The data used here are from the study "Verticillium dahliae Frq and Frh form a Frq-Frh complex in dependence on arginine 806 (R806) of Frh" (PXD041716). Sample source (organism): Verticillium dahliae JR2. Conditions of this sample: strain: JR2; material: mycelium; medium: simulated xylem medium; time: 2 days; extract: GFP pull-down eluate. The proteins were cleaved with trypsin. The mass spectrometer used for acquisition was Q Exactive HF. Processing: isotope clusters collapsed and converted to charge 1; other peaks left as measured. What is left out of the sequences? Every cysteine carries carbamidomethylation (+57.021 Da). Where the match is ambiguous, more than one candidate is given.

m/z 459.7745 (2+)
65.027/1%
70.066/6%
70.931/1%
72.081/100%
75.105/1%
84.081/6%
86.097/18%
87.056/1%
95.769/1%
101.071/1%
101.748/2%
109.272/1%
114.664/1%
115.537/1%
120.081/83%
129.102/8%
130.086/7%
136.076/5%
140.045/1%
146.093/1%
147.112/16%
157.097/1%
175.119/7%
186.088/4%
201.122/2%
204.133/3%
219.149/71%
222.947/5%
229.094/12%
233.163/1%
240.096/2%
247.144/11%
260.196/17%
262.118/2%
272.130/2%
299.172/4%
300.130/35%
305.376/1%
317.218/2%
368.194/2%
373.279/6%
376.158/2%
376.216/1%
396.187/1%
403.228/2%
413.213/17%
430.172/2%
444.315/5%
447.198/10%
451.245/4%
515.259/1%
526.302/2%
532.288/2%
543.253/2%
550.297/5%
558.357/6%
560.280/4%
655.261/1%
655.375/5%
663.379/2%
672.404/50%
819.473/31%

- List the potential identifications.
  VFNNAILK
Estimated confidence: near certain
Lower-ranked matches: none

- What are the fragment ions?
  m/z 147.11: y1
m/z 260.20: y2
m/z 373.28: y3
m/z 444.32: y4
m/z 558.36: y5
m/z 672.40: y6
m/z 819.47: y7
m/z 247.14: b2
m/z 129.10: y1-H2O
m/z 130.09: y1-NH3
m/z 655.38: y6-NH3
m/z 219.15: a2
m/z 186.09: int(NA)
m/z 229.09: int(NN)
m/z 262.12: int(FN)
m/z 299.17: int(NAI)
m/z 300.13: int(NNA)
m/z 376.16: int(FNN)
m/z 413.21: int(NNAI)
m/z 447.20: int(FNNA)
m/z 72.08: imm(V)
m/z 84.08: imm(K-NH3)
m/z 86.10: imm(L/I)
m/z 87.06: imm(N)
m/z 120.08: imm(F)

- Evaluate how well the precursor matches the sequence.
  Using the theoretical m/z of 459.7740, one obtains an error of +1.1 ppm.